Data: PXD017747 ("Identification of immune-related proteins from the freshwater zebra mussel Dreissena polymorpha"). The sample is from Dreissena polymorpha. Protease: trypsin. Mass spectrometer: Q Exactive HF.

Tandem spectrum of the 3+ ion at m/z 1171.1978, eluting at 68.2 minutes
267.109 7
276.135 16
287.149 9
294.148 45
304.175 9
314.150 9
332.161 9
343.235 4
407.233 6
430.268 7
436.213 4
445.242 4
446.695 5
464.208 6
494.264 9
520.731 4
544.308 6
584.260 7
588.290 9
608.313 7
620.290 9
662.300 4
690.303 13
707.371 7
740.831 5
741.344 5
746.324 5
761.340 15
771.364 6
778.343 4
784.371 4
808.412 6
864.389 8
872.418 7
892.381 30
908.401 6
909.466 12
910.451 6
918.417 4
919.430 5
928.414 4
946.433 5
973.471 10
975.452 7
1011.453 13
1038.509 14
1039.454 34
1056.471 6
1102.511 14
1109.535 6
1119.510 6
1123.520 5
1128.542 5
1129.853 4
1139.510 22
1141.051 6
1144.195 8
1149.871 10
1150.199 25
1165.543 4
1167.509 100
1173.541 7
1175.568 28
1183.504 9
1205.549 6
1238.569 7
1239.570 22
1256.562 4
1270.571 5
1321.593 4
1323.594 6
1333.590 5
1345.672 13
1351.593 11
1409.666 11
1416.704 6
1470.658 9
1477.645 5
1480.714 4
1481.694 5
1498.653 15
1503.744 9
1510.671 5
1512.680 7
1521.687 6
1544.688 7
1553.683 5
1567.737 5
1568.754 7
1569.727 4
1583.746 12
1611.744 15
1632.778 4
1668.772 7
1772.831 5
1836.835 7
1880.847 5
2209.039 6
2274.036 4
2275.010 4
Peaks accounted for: 294.148 = y2; 407.233 = y3; 494.264 = y4; 608.313 = y5; 771.364 = y6; 872.418 = y7; 973.471 = y8; 1102.511 = y9; 1239.570 = y10; 620.290 = y10²⁺; 1409.666 = y12; 1480.714 = y13; 1567.737 = y14; 784.371 = y14²⁺; 304.175 = b2; 464.208 = b3; 690.303 = b5; 761.340 = b6; 892.381 = b7; 446.695 = b7²⁺; 1039.454 = b8; 1167.509 = b9; 584.260 = b9²⁺; 1351.593 = b11; 1498.653 = b12; 1611.744 = b13; 1668.772 = b14; 908.401 = b15²⁺; 1205.549 = b21²⁺; 276.135 = y2-H2O; 343.235 = y3-CH4SO; 430.268 = y4-CH4SO; 544.308 = y5-CH4SO; 707.371 = y6-CH4SO; 909.466 = y8-CH4SO; 1038.509 = y9-CH4SO; 1175.568 = y10-CH4SO; 588.290 = y10-CH4SO²⁺; 1345.672 = y12-CH4SO; 1416.704 = y13-CH4SO; 1503.744 = y14-CH4SO; 1632.778 = y15-CH4SO; 1836.835 = y17-CH4SO; 287.149 = b2-NH3; 1333.590 = b11-H2O; 740.831 = b12-H2O²⁺; 1880.847 = b16-CH4SO; 1544.688 = b27-NH3²⁺; 436.213 = a3; 864.389 = a7; 1011.453 = a8; 1139.510 = a9; 1323.594 = a11; 1470.658 = a12; 1583.746 = a13; 1149.871 = p-CH4SO³⁺; 267.109 = int(HE); 314.150 = int(PSF-H2O); 332.161 = int(PSF); 445.242 = int(PSFL); 1150.199 = p-CH4SO³⁺ 13C; 1568.754 = y14 13C
Candidate: FRC[Carbamidomethyl]PEAMFQPSFLGM[Oxidation]ESAGIHETTYNSIM[Oxidation]K, probability 0.99
PTMs: carbamidomethylation on C3, oxidation on M15 and oxidation on M29; Formula: C153H231N39O48S4; Calculated mass: 3510.5717 Da; Precursor mass error: -0.0 ppm; Neutral mass: 3510.572 Da